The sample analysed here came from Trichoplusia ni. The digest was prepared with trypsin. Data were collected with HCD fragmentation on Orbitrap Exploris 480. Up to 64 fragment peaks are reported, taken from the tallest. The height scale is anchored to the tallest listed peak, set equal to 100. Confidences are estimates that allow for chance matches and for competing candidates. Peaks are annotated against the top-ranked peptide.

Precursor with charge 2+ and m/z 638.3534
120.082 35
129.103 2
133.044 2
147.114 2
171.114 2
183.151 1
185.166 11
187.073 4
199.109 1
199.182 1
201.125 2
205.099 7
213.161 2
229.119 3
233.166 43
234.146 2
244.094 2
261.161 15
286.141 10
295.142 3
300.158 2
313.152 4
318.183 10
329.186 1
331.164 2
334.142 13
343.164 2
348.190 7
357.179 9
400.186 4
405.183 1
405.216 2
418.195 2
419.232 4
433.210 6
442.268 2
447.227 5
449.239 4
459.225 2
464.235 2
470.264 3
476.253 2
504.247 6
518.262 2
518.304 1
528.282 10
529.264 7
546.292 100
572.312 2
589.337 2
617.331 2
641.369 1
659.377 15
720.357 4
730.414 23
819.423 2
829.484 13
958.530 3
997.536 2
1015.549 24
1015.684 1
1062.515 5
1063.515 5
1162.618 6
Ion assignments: {"y1": 147.114, "y2": 234.146, "y3": 348.190, "y4": 449.239, "y6": 659.377, "y8": 829.484, "y9": 958.530, "y10": 1015.549, "y11": 1162.618, "b2": 261.161, "b3": 318.183, "b4": 447.227, "b5": 546.292, "b6": 617.331, "b7": 730.414, "y1-H2O": 129.103, "y3-NH3": 331.164, "y5-NH3": 529.264, "y6-H2O": 641.369, "y10-H2O": 997.536, "b5-H2O": 528.282, "a2": 233.166, "a4": 419.232, "a5": 518.304, "a6": 589.337, "internal-VA": 171.114, "internal-GE": 187.073, "internal-PT": 199.109, "internal-EV-CO": 201.125, "internal-FG": 205.099, "internal-EV": 229.119, "internal-GEV": 286.141, "internal-PTN-H2O": 295.142, "internal-EVA": 300.158, "internal-PTN": 313.152, "internal-FGE": 334.142, "internal-GEVA": 357.179, "internal-PTNS": 400.186, "internal-FGEV": 433.210, "immonium F": 120.082}
Shortlist:
#1 IFGEVAIPTNSK (99%)
Theoretical neutral mass: 1274.6871 Da
Precursor mass error: +4.1 ppm
Explained intensity: 86%
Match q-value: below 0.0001
From protein: Small ribosomal subunit protein mS33 (LOC113508101, A0A7E5X367)